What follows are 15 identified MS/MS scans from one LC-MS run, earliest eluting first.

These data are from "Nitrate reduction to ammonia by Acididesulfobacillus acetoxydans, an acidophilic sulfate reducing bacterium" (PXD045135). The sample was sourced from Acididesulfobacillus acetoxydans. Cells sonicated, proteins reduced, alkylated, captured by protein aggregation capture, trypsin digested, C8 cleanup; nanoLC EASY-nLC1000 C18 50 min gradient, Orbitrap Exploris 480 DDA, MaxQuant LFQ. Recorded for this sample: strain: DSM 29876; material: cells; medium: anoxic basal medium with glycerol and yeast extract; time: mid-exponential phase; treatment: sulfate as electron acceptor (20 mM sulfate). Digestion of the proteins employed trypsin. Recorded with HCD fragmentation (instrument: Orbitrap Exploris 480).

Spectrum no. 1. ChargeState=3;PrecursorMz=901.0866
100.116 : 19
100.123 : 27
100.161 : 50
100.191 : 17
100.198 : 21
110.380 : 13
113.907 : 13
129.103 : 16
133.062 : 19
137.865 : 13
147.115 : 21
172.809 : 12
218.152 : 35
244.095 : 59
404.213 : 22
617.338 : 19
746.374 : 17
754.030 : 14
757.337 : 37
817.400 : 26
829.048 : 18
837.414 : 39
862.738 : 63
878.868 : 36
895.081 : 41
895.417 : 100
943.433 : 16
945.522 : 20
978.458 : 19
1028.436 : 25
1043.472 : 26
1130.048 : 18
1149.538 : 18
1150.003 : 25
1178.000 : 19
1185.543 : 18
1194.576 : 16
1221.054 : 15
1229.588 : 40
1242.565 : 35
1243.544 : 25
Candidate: DQAESPREDKNQDQDKAENVGEAK
Match confidence: 90%
Other possibilities: n/a
Formula: C107H173N35O47 | Monoisotopic mass: 2700.2223 Da | From protein: Diaminopimelate epimerase (dapF, A0A8S0XCU0) | Residues whose order the peaks leave open: D1-Q2, A3-D9, K10-D13, Q14-A17, N19-V20, G21-E22
Peaks accounted for: 147.115 [y1]; 218.152 [y2]; 404.213 [y4]; 617.338 [y6]; 746.374 [y7]; 837.414 [y15++]; 1229.588 [y22++]; 244.095 [b2]; 1028.436 [b9]; 757.337 [b13++]; 978.458 [b17++]; 1149.538 [b20++]; 1242.565 [b22++]; 129.103 [y1-H2O]; 1185.543 [y21-NH3++]; 895.081 [parent-H2O+++]; 895.417 [parent-NH3+++]

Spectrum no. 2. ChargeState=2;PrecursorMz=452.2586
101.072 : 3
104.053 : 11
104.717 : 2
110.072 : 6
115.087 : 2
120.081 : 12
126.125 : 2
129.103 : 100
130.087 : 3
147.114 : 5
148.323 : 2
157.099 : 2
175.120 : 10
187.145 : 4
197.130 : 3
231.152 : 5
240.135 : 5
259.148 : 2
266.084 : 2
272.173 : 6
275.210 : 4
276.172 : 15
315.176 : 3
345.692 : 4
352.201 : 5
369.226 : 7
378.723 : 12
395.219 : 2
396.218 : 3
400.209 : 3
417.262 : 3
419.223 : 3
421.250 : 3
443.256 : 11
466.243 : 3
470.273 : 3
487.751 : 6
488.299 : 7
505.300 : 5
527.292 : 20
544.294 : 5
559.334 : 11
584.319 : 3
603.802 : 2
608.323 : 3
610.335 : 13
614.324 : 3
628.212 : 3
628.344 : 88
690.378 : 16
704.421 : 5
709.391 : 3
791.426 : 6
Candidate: FKTGTPPR
Match confidence: 99%
Other possibilities: n/a
Formula: C41H66N12O11 | Monoisotopic mass: 902.4974 Da | From protein: tRNA uridine 5-carboxymethylaminomethyl modification enzyme MnmG (mnmG, A0A8S0XAH6) | Residues whose order the peaks leave open: none
Peaks accounted for: 175.120 [y1]; 272.173 [y2]; 369.226 [y3]; 470.273 [y4]; 527.292 [y5]; 628.344 [y6]; 378.723 [y7++]; 276.172 [b2]; 352.201 [y3-NH3]; 610.335 [y6-H2O]; 259.148 [b2-NH3]; 443.256 [parent-H2O++]; 120.081 [F immonium]

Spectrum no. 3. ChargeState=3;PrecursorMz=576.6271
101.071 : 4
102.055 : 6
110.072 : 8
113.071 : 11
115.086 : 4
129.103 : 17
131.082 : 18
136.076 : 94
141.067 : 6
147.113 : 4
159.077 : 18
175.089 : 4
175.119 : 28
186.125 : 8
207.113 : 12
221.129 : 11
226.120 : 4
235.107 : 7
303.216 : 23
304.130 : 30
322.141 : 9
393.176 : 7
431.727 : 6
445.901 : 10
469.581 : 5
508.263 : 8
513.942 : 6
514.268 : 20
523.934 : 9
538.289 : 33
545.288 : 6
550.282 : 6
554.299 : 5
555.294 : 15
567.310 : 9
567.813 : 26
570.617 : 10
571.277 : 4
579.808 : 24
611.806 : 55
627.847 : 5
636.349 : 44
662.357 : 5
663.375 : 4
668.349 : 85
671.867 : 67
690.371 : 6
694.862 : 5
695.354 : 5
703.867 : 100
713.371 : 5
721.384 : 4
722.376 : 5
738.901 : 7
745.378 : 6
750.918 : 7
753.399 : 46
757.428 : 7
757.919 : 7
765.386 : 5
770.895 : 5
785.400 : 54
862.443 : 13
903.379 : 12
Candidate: GTYALM(ox)GRPGFEEKR
Match confidence: 99%
Other possibilities: n/a
Formula: C75H118N22O23S | Monoisotopic mass: 1726.8461 Da | From protein: Glucose-6-phosphate isomerase (pgi, A0A8S0XBH7) | Residues whose order the peaks leave open: G1-T2, G7-R8, G10-E13
Peaks accounted for: 175.119 [y1]; 303.216 [y2]; 765.386 [y6]; 862.443 [y7]; 431.727 [y7++]; 538.289 [y9++]; 611.806 [y10++]; 668.349 [y11++]; 703.867 [y12++]; 469.581 [y12+++]; 785.400 [y13++]; 523.934 [y13+++]; 159.077 [b2]; 322.141 [b3]; 393.176 [b4]; 579.808 [y10-CH4SO++]; 636.349 [y11-CH4SO++]; 671.867 [y12-CH4SO++]; 694.862 [y12-H2O++]; 695.354 [y12-NH3++]; 753.399 [y13-CH4SO++]; 141.067 [b2-H2O]; 304.130 [b3-H2O]; 131.082 [a2]; 555.294 [parent-CH4SO+++]; 570.617 [parent-H2O+++]; 207.113 [YA-CO internal]; 235.107 [YA internal]; 102.055 [E immonium]; 136.076 [Y immonium]

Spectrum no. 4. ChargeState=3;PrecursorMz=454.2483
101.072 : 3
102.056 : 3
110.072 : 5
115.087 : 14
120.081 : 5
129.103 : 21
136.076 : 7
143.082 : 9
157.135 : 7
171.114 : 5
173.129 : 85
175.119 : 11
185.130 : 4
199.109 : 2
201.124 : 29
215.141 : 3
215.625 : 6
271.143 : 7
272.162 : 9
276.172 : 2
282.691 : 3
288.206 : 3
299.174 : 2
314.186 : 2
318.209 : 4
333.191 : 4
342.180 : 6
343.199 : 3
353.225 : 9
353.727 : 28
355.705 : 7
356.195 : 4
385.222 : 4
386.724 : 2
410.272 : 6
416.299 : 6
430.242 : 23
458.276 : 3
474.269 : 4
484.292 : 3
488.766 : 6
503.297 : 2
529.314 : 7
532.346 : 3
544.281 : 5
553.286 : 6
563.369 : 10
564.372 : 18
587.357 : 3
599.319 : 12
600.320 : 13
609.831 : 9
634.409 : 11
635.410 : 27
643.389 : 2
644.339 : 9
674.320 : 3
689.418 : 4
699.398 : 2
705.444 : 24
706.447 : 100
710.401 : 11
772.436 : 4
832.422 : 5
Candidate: AALEGFKDVPGTR
Match confidence: 99%
Other possibilities: n/a
Formula: C60H97N17O19 | Monoisotopic mass: 1359.7147 Da | From protein: Threonine synthase (DEACI_1402, A0A8S0WN63) | Residues whose order the peaks leave open: G5-F6
Peaks accounted for: 175.119 [y1]; 276.172 [y2]; 333.191 [y3]; 430.242 [y4]; 215.625 [y4++]; 529.314 [y5]; 644.339 [y6]; 772.436 [y7]; 386.724 [y7++]; 488.766 [y9++]; 553.286 [y10++]; 609.831 [y11++]; 143.082 [b2]; 832.422 [b8]; 544.281 [y10-H2O++]; 115.087 [a2]; 102.056 [E immonium]; 120.081 [F immonium]
Likely interfering peptide: SIAAFKLR, 2+, precursor 453.28. Ions: 201.124 [b2]; 272.162 [b3]; 288.206 [y2]; 343.199 [b4]; 416.299 [y3]; 563.369 [y4]; 634.409 [y5]; 705.444 [y6]

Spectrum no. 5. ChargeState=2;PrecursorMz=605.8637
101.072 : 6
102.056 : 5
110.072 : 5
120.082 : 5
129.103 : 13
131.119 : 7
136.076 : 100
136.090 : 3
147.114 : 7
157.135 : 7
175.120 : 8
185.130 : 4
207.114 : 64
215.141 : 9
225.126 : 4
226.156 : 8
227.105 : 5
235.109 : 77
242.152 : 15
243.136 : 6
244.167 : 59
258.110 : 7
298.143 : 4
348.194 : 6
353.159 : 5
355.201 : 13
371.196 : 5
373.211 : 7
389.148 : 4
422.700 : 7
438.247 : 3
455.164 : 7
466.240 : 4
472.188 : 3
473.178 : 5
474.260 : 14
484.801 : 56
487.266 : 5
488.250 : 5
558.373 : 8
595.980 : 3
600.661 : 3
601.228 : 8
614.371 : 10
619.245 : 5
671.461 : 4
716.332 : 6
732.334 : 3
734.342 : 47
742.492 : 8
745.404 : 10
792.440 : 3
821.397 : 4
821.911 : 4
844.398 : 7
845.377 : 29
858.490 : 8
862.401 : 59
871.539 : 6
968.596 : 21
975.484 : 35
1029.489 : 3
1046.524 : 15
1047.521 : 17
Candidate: LEPEALALAKR
Match confidence: 90%
Other possibilities: n/a
Formula: C54H95N15O16 | Monoisotopic mass: 1209.7081 Da | From protein: DGC (DEACI_1462, A0A8S0WYJ3) | Residues whose order the peaks leave open: L1-E2, A7-K10
Peaks accounted for: 175.120 [y1]; 558.373 [y5]; 671.461 [y6]; 742.492 [y7]; 871.539 [y8]; 968.596 [y9]; 484.801 [y9++]; 243.136 [b2]; 225.126 [b2-H2O]; 215.141 [a2]; 102.056 [E immonium]
Likely interfering peptide: YAIQEMTEPK, 2+, precursor 605.30. Ions: 147.114 [y1]; 235.109 [b2]; 244.167 [y2]; 348.194 [b3]; 373.211 [y3]; 474.260 [y4]; 734.342 [y6]; 862.401 [y7]; 975.484 [y8]; 1046.524 [y9]

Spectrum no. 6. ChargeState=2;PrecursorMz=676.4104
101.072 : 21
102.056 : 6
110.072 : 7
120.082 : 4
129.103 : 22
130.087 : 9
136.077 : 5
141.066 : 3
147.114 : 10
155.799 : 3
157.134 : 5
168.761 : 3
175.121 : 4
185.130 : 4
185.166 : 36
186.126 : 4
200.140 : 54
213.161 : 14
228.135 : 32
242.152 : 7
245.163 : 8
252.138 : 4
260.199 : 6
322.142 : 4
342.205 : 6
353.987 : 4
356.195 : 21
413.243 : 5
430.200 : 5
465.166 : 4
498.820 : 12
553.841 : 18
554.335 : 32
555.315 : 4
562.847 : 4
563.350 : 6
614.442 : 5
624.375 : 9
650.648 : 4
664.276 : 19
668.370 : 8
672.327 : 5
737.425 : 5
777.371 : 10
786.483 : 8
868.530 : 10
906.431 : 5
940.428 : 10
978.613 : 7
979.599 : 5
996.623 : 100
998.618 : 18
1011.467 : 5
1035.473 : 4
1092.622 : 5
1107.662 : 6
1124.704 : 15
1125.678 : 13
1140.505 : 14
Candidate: NIQPLGDRVVIK
Match confidence: 99%
Other possibilities: n/a
Formula: C60H106N18O17 | Monoisotopic mass: 1350.7983 Da | From protein: Co-chaperonin GroES (groES, A0A8S0XB40) | Residues whose order the peaks leave open: N1-I2, P4-L5, G6-D7, R8-V10
Peaks accounted for: 147.114 [y1]; 260.199 [y2]; 614.442 [y5]; 786.483 [y7]; 996.623 [y9]; 498.820 [y9++]; 562.847 [y10++]; 228.135 [b2]; 356.195 [b3]; 1092.622 [b10]; 129.103 [y1-H2O]; 130.087 [y1-NH3]; 978.613 [y9-H2O]; 979.599 [y9-NH3]; 1107.662 [y10-NH3]; 553.841 [y10-H2O++]; 554.335 [y10-NH3++]; 200.140 [a2]; 242.152 [IQ internal]; 101.072 [Q immonium]
Likely interfering peptide: VIEAYLGKEDES, 2+, precursor 676.84. Ions: 213.161 [b2]; 342.205 [b3]; 413.243 [b4]; 777.371 [y7]; 940.428 [y8]; 1011.467 [y9]

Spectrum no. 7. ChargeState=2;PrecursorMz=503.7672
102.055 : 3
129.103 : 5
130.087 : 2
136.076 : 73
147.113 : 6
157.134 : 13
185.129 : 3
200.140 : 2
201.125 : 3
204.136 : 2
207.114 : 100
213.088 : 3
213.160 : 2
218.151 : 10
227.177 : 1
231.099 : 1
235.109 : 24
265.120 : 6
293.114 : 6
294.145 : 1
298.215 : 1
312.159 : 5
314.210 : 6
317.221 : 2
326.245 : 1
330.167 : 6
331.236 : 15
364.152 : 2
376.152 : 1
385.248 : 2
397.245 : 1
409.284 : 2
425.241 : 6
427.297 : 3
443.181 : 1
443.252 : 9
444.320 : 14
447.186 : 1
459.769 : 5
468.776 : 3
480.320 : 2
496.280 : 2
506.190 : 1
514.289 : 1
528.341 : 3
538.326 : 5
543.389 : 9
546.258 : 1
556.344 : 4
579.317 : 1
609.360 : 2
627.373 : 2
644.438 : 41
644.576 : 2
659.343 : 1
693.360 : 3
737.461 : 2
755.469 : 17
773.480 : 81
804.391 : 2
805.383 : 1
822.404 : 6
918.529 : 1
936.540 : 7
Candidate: AIENFDIGK
Match confidence: 90%
Other possibilities: n/a
Formula: C45H71N11O15 | Monoisotopic mass: 1005.5131 Da | From protein: Uncharacterized protein (DEACI_0572, A0A8S0VVP9) | Residues whose order the peaks leave open: A1-I2, F5-D6
Peaks accounted for: 147.113 [y1]; 204.136 [y2]; 317.221 [y3]; 579.317 [y5]; 693.360 [y6]; 822.404 [y7]; 185.129 [b2]; 129.103 [y1-H2O]; 130.087 [y1-NH3]; 804.391 [y7-H2O]; 805.383 [y7-NH3]; 157.134 [a2]; 102.055 [E immonium]
Likely interfering peptide: AYETVLLAK, 2+, precursor 504.29. Ions: 218.151 [y2]; 235.109 [b2]; 331.236 [y3]; 364.152 [b3]; 444.320 [y4]; 543.389 [y5]; 644.438 [y6]; 773.480 [y7]; 936.540 [y8]

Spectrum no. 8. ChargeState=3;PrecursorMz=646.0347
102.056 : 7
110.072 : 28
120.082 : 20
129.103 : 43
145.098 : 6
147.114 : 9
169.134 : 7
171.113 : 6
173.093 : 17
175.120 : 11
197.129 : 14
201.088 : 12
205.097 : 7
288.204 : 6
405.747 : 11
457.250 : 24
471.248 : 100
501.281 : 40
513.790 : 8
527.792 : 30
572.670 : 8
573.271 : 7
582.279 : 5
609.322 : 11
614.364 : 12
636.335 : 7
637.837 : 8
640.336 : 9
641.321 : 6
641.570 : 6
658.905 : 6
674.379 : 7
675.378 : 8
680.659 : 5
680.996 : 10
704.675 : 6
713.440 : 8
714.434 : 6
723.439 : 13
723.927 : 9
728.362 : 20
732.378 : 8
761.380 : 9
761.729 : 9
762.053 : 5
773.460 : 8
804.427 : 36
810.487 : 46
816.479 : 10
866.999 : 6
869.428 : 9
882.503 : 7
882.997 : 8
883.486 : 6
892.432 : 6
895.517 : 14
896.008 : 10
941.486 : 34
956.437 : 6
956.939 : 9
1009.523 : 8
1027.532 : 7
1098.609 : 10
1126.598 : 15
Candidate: TAAANRFPPTVPVIPASAR
Match confidence: 90%
Other possibilities: n/a
Formula: C87H142N26O24 | Monoisotopic mass: 1935.0690 Da | From protein: Small GTP-binding protein (DEACI_0837, A0A8S0Y209) | Residues whose order the peaks leave open: T1-A2, A3-F7, P8-T10, P15-A18
Peaks accounted for: 175.120 [y1]; 501.281 [y5]; 614.364 [y6]; 713.440 [y7]; 810.487 [y8]; 405.747 [y8++]; 882.503 [y17++]; 173.093 [b2]; 732.378 [b7]; 1027.532 [b10]; 1126.598 [b11]; 1009.523 [b10-H2O]; 145.098 [a2]; 1098.609 [a11]; 120.082 [F immonium]; 882.997 [y17++ iso1]

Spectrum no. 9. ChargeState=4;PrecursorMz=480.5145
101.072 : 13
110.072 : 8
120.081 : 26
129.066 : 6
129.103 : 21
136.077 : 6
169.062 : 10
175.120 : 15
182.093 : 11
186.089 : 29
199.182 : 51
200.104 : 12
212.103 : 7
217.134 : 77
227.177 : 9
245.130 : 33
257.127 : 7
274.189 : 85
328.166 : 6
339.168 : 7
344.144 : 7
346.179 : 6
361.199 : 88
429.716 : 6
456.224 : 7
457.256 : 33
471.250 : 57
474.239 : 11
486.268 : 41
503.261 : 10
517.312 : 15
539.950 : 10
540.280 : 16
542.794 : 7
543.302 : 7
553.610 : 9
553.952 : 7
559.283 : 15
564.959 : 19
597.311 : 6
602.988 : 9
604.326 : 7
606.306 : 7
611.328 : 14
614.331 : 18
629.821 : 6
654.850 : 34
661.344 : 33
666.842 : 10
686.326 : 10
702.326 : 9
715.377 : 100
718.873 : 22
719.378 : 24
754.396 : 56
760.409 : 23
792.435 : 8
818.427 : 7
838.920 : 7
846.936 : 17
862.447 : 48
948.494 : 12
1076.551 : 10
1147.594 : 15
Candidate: IIGQAQSHLLRPEDWR
Match confidence: 99%
Other possibilities: n/a
Formula: C85H135N27O24 | Monoisotopic mass: 1918.0173 Da | From protein: Elongator protein 3/MiaB/NifB (DEACI_1031, A0A8S0W266) | Residues whose order the peaks leave open: P12-D14
Peaks accounted for: 175.120 [y1]; 361.199 [y2]; 702.326 [y5]; 429.716 [y6++]; 542.794 [y8++]; 611.328 [y9++]; 654.850 [y10++]; 718.873 [y11++]; 754.396 [y12++]; 503.261 [y12+++]; 818.427 [y13++]; 846.936 [y14++]; 564.959 [y14+++]; 227.177 [b2]; 199.182 [a2]; 257.127 [GQA internal]; 101.072 [Q immonium]; 110.072 [H immonium]; 719.378 [y11++ iso1]

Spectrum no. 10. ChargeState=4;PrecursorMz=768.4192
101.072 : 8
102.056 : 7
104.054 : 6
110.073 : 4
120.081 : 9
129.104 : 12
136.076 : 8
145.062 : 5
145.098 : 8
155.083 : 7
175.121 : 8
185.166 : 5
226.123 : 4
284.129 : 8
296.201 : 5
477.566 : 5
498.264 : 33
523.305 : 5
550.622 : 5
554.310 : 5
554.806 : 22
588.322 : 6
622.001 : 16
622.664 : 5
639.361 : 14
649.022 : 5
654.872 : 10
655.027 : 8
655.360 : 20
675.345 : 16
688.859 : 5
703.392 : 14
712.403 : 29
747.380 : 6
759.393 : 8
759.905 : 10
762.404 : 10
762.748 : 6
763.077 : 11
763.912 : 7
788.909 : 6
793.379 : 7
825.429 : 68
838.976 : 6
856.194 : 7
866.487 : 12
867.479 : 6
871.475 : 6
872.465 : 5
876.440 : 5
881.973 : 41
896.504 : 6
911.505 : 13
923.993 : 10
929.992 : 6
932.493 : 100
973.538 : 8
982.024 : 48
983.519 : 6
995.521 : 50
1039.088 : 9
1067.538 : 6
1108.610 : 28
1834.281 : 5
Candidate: LVRDVEPGEIVTIDEQGLHSRPGLTSPR
Match confidence: 90%
Other possibilities: n/a
Formula: C132H220N40O44 | Monoisotopic mass: 3069.6207 Da | From protein: Amidophosphoribosyltransferase (purF, A0A8S0X4Q0) | Residues whose order the peaks leave open: L1-E6, P7-G8, D14-E15, G17-L18, H19-P27
Peaks accounted for: 175.121 [y1]; 554.310 [y10++]; 639.361 [y12++]; 703.392 [y13++]; 825.429 [y15++]; 550.622 [y15+++]; 881.973 [y16++]; 588.322 [y16+++]; 932.493 [y17++]; 622.001 [y17+++]; 982.024 [y18++]; 655.027 [y18+++]; 712.403 [b6]; 866.487 [b8]; 995.521 [b9]; 498.264 [b9++]; 1108.610 [b10]; 554.806 [b10++]; 654.872 [b12++]; 759.393 [y14-NH3++]; 923.993 [y17-NH3++]; 759.905 [b14-H2O++]; 973.538 [b18-H2O++]; 185.166 [a2]; 763.912 [parent-H2O++++]; 155.083 [PG internal]; 284.129 [EPG internal]; 101.072 [Q immonium]; 102.056 [E immonium]; 110.073 [H immonium]

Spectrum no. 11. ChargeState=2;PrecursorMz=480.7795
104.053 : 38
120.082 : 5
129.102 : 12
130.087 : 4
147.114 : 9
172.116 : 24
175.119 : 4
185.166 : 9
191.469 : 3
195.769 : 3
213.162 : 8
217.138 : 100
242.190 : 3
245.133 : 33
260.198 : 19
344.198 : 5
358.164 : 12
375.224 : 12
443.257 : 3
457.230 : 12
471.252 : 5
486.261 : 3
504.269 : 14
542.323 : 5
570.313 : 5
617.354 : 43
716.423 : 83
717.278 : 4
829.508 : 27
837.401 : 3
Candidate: MLVLEDLK
Match confidence: 99%
Other possibilities: n/a
Formula: C43H77N9O13S | Monoisotopic mass: 959.5362 Da | From protein: AMP-dependent synthetase/ligase (DEACI_2845, A0A8S0WGT2) | Residues whose order the peaks leave open: none
Peaks accounted for: 147.114 [y1]; 260.198 [y2]; 375.224 [y3]; 504.269 [y4]; 617.354 [y5]; 716.423 [y6]; 829.508 [y7]; 245.133 [b2]; 344.198 [b3]; 129.102 [y1-H2O]; 130.087 [y1-NH3]; 242.190 [y2-H2O]; 486.261 [y4-H2O]; 217.138 [a2]; 185.166 [LV-CO internal]; 213.162 [LV internal]; 358.164 [LED internal]; 457.230 [VLED internal]; 104.053 [M immonium]

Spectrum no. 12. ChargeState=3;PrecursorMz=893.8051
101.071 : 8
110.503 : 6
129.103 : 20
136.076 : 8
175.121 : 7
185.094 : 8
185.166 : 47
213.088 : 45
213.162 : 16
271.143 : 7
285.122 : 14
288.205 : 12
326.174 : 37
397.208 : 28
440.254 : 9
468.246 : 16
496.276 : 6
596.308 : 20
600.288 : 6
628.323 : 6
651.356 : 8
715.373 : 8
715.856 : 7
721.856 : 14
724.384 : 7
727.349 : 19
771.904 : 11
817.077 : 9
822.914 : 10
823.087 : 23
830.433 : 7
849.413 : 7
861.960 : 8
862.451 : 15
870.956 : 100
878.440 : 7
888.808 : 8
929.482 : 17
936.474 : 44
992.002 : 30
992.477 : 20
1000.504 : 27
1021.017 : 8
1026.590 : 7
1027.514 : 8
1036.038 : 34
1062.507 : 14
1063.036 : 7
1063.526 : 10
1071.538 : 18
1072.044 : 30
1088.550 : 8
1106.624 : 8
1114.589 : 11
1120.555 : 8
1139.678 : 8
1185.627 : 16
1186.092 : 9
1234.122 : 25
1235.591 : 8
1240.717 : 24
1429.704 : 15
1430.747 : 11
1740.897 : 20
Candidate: VIPDLAAQMPTISNNGKTYTFELR
Match confidence: 99%
Other possibilities: n/a
Formula: C119H191N31O37S | Monoisotopic mass: 2678.3738 Da | From protein: Heme-binding protein A (DEACI_0294, A0A8S0W1P5) | Residues whose order the peaks leave open: V1-I2, P3-L5, P10-T11, S13-N15, G16-K17, T18-E22
Peaks accounted for: 175.121 [y1]; 288.205 [y2]; 929.482 [y7]; 1114.589 [y9]; 1429.704 [y12]; 715.373 [y12++]; 771.904 [y13++]; 1740.897 [y15]; 870.956 [y15++]; 936.474 [y16++]; 1000.504 [y17++]; 1036.038 [y18++]; 1071.538 [y19++]; 1234.122 [y22++]; 823.087 [y22+++]; 213.162 [b2]; 861.960 [y15-H2O++]; 862.451 [y15-NH3++]; 992.002 [y17-NH3++]; 1027.514 [y18-NH3++]; 1063.036 [y19-NH3++]; 185.166 [a2]; 185.094 [PD-CO internal]; 213.088 [PD internal]; 271.143 [AAQ internal]; 326.174 [IPD internal]; 397.208 [PDLA internal]; 468.246 [PDLAA internal]; 596.308 [PDLAAQ internal]; 101.071 [Q immonium]; 136.076 [Y immonium]; 1072.044 [y19++ iso1]

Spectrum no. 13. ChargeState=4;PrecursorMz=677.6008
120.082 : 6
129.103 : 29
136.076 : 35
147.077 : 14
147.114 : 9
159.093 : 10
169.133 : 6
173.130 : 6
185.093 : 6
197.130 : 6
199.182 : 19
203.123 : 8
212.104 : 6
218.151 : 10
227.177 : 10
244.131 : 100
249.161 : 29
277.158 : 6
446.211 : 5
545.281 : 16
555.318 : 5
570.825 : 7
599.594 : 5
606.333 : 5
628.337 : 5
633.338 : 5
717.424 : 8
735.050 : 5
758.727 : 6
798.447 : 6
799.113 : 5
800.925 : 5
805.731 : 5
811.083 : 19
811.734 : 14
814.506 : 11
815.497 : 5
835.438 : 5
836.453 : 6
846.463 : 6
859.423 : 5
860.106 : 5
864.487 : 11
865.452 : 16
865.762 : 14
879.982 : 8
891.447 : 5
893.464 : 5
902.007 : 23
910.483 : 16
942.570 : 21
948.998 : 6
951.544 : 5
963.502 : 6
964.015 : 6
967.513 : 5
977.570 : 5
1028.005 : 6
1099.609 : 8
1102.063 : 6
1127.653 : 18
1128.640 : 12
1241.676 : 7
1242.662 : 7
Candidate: IYGTAFEKQADLDDYLFKLEEAK
Match confidence: 99%
Other possibilities: n/a
Formula: C125H187N27O40 | Monoisotopic mass: 2706.3429 Da | From protein: Threonine--tRNA ligase (thrS, A0A8S0Y1T8) | Residues whose order the peaks leave open: I1-Y2, G3-F6, A10-D13, K18-E21
Peaks accounted for: 147.114 [y1]; 218.151 [y2]; 717.424 [y6]; 864.487 [y7]; 977.570 [y8]; 570.825 [y9++]; 628.337 [y10++]; 835.438 [y14++]; 963.502 [y16++]; 1028.005 [y17++]; 811.083 [y21+++]; 277.158 [b2]; 910.483 [b8]; 129.103 [y1-H2O]; 846.463 [y7-H2O]; 893.464 [b8-NH3]; 249.161 [a2]; 120.082 [F immonium]; 136.076 [Y immonium]

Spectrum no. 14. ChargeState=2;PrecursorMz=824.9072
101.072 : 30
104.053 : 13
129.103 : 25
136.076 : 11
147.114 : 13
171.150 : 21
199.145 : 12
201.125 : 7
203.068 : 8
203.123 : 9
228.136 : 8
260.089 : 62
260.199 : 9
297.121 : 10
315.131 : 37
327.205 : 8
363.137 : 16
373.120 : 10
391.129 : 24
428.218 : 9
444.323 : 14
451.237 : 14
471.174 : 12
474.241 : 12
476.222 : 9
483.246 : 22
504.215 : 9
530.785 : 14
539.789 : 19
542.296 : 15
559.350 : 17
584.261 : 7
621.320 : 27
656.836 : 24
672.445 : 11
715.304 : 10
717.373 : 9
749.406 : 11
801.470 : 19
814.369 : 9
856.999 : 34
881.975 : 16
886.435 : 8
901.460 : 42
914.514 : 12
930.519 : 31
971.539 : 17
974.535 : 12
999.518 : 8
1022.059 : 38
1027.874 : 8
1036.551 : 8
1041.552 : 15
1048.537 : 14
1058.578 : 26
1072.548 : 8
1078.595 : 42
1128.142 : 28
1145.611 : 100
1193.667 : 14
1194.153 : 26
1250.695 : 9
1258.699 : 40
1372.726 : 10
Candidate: SDGMLSQEEIDALLK
Match confidence: 90%
Other possibilities: n/a
Formula: C69H117N17O27S | Monoisotopic mass: 1647.8026 Da | From protein: Flagellar motor switch FliN/Type III secretion HrcQb (DEACI_0262, A0A8S0X717) | Residues whose order the peaks leave open: S1-D2, E9-I10, A12-L13
Peaks accounted for: 147.114 [y1]; 260.199 [y2]; 444.323 [y4]; 559.350 [y5]; 801.470 [y7]; 930.519 [y8]; 1058.578 [y9]; 1145.611 [y10]; 1258.699 [y11]; 203.068 [b2]; 260.089 [b3]; 391.129 [b4]; 504.215 [b5]; 129.103 [y1-H2O]; 1041.552 [y9-NH3]; 1372.726 [y12-NH3]; 373.120 [b4-H2O]; 363.137 [a4]; 476.222 [a5]; 101.072 [Q immonium]; 104.053 [M immonium]

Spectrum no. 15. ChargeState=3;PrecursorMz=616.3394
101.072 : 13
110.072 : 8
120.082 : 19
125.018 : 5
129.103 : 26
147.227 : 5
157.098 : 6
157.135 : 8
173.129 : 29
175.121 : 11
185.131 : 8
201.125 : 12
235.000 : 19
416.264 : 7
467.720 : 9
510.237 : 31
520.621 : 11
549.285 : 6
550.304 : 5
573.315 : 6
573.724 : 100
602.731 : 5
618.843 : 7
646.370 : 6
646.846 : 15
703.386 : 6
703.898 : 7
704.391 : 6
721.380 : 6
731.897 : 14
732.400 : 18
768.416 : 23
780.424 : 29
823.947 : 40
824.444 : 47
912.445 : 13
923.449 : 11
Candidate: TVSPGLFEVMGVLGRER
Match confidence: 90%
Other possibilities: n/a
Formula: C81H135N23O24S | Monoisotopic mass: 1845.9771 Da | From protein: Glutamate--tRNA ligase (gltX, A0A8S0XXG8) | Residues whose order the peaks leave open: T1-V2, E8-E16
Peaks accounted for: 175.121 [y1]; 573.315 [y10++]; 646.846 [y11++]; 703.386 [y12++]; 731.897 [y13++]; 780.424 [y14++]; 520.621 [y14+++]; 823.947 [y15++]; 201.125 [b2]; 173.129 [a2]; 120.082 [F immonium]; 732.400 [y13++ iso1]; 824.444 [y15++ iso1]